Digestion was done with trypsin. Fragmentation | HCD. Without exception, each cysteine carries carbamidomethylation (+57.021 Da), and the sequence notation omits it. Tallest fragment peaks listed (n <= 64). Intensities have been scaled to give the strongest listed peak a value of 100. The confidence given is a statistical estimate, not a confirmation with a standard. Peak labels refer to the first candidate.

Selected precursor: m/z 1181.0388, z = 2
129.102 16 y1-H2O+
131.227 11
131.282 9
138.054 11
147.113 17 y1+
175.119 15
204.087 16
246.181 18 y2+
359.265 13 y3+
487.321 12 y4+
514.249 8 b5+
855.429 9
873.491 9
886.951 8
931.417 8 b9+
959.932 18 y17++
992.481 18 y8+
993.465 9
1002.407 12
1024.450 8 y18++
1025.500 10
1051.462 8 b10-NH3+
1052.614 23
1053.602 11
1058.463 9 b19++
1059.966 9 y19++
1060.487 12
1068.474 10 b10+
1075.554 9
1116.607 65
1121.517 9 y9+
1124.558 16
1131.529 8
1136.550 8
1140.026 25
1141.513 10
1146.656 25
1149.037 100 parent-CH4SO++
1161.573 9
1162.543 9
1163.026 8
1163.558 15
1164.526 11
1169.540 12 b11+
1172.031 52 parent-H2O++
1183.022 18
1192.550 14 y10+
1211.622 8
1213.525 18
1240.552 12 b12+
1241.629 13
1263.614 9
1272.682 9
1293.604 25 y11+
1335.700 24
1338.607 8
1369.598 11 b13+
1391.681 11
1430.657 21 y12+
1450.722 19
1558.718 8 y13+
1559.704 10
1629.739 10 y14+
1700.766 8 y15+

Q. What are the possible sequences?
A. ELAEAM[Oxidation]AAQHTAESECEQLVK
Estimated probability: 0.99

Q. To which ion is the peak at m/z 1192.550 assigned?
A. m/z 1192.550 represents y10+, namely the last 10 residues (AESECEQLVK), charge 1+.

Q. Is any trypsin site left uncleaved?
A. No.